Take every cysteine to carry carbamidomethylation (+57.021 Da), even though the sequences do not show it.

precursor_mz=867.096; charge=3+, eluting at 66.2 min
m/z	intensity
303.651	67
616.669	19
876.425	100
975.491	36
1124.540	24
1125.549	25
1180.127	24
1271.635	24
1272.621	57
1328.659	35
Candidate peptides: {"(+43.01)-VRTYGAAAGYAFGPAQVGAAWTQSR": "30%"}
Peak identities:
876.425,y8+
975.491,y9+
1124.540,b11+
1125.549,b11+ iso1
1271.635,y12+
1328.659,y13+

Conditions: The sample was sourced from Burkholderia sp. H5.7(2011). Sample conditions: strain: SRS-46; genome: SAMN08567954; material: cells; treatment: uranyl nitrate; dose: 1000 µM uranium; time: 1 day; medium: 4 M medium with 0.04% yeast extract. Digestion was done with trypsin. Instrument for these spectra: Q Exactive.